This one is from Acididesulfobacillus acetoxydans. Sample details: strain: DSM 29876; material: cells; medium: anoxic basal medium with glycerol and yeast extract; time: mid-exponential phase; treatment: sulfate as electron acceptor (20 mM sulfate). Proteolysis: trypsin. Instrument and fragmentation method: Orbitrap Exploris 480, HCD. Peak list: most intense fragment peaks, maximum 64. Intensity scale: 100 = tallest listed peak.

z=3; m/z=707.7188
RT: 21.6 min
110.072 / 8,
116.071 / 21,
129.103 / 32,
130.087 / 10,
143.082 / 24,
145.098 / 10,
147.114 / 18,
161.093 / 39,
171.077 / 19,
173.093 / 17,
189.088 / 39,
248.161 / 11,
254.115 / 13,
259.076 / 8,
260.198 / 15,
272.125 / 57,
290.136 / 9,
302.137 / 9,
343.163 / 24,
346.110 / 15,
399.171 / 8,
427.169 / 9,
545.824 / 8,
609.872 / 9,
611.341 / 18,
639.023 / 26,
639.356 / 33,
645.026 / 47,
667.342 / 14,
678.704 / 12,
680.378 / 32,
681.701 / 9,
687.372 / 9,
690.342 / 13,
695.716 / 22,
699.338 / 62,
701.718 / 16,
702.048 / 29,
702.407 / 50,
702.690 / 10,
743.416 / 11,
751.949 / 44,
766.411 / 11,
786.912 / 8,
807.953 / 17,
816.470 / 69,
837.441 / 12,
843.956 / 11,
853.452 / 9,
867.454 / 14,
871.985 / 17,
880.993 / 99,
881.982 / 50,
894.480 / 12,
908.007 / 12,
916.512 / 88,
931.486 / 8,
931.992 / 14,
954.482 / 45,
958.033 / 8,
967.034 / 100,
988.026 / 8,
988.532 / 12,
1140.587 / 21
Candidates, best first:
* STTAEEVNAKFREAAAGKLK, 99%
Calculated mass: 2120.1226 Da | Protein: Glyceraldehyde-3-phosphate dehydrogenase (DEACI_2591, A0A8S0X5T8) | Location: 252-271 | Species: Acididesulfobacillus acetoxydans | Residues the ladder does not order: N8-A9, F11-K18
Fragment matches:
ion	m/z
y18++	967.034
y16++	880.993
y17++	916.512
y15++	816.470
b3-H2O+	272.125
y13++	702.407
y18+++	645.026
y14++	751.949
a2+	161.093
b2+	189.088
y1-H2O+	129.103
precursor-NH3+++	702.048
b4-H2O+	343.163
internal AA	143.082
b2-H2O+	171.077
y17+++	611.341
y1+	147.114
y16-H2O++	871.985
internal TA	173.093
y15-NH3++	807.953
precursor-H2O+++	701.718
y2+	260.198
b18++ M+1	931.992
y19+++	678.704
b19++ M+1	988.532
y1-NH3+	130.087
internal TA-CO	145.098
y11++	609.872
internal TAE	302.137
b3+	290.136
y18-H2O++	958.033
y10++	545.824
b18++	931.486
b19++	988.026